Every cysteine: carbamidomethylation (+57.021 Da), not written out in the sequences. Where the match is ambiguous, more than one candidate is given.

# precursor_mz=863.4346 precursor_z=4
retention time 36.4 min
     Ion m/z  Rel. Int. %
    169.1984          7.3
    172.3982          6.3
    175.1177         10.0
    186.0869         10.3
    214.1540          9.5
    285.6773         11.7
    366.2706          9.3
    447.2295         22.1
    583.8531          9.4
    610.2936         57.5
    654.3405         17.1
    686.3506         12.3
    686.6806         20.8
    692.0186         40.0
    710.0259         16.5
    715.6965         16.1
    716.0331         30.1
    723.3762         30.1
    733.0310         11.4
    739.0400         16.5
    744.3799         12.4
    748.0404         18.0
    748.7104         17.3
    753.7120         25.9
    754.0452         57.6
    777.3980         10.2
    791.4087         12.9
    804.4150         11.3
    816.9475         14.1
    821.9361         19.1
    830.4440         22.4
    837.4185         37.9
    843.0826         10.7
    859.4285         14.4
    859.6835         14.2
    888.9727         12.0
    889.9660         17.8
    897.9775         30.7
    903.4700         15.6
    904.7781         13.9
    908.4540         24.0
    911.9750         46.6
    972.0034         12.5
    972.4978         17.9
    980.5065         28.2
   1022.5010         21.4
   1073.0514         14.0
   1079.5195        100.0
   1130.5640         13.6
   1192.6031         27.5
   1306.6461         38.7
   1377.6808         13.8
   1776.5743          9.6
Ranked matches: {"QLNEDLRIRLTGSYYHNANLGNANIYSANR": "90%"}
Formula: C148H232N48O48
Bond coverage: 14 of 29
Precursor neutral mass: 3449.709 Da
Order taken from the database: Q1-Y14, S27-N29
Annotated peaks: y1 175.1177 | internal NA 186.0869 | a2 214.1540 | y4 447.2295 | y5 610.2936 | b17^3+ 692.0186 | b18^3+ 715.6965 | b18^3+ isotope 716.0331 | y6 723.3762 | b19^3+ 753.7120 | b19^3+ isotope 754.0452 | b20^3+ 791.4087 | b14-NH3^2+ 821.9361 | b14^2+ 830.4440 | y7 837.4185 | b15-NH3^2+ 903.4700 | y8 908.4540 | b15^2+ 911.9750 | b16^2+ 980.5065 | y9 1022.5010 | b18^2+ 1073.0514 | y10 1079.5195 | y11 1192.6031 | y12 1306.6461 | y13 1377.6808

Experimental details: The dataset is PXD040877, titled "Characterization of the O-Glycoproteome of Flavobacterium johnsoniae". The sample analysed here came from Flavobacterium johnsoniae UW101. The sample: strain: UW101; extract: SDS-PAGE gel bands, trypsin digest. Protease for the digest: trypsin. Recorded on Orbitrap Fusion Lumos.